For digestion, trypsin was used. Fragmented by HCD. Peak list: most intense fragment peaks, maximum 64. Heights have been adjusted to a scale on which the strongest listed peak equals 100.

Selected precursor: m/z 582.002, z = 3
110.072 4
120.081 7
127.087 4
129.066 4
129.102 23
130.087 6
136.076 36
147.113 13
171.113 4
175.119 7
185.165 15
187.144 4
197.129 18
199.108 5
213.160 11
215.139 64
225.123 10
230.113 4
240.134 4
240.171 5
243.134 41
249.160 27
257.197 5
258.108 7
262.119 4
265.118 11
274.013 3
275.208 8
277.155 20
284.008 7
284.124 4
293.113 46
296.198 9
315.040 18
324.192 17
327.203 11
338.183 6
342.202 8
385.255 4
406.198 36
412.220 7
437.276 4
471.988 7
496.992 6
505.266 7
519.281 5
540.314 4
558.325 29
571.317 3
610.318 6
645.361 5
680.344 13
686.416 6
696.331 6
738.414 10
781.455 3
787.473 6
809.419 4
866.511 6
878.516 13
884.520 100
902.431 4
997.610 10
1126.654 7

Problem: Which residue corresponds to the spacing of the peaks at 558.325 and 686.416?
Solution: Subtraction gives 128.091, which matches the residue mass of lysine (K) (128.095).

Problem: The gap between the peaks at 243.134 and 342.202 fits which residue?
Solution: The residue mass of valine (V) is 99.068, which matches the gap of 99.068.

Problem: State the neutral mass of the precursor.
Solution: 1742.984 Da. Working: subtract the proton mass 1.00728 from the m/z, then multiply by 3.

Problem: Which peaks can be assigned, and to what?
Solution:
129.102,y1-18
130.087,y1-17
136.076,immonium Y
147.113,y1
171.113,PT-28 internal
185.165,LV-28 internal
199.108,PT internal
213.160,LV internal
215.139,a2
225.123,b2-18
243.134,b2
249.160,LY-28 internal
257.197,y2-18
265.118,YE-28 internal
275.208,y2
277.155,LY internal
284.124,PGE internal
293.113,YE internal
324.192,b3-18
327.203,PTK internal
342.202,b3
406.198,LYE internal
412.220,KPGE internal
437.276,b4-18
505.266,VLYE internal
519.281,LYEI internal
540.314,y5-18
558.325,y5
610.318,PTKPGE internal
645.361,y11^2+
686.416,y6
787.473,y7
866.511,y8-18
884.520,y8
997.610,y9
1126.654,y10

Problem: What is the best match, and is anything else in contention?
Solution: ELVLYEIPTKPGEKK
Posterior probability: 99%

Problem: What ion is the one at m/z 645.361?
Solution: m/z 645.361 is identified as y11^2+, representing the last 11 residues (YEIPTKPGEKK), charge 2+.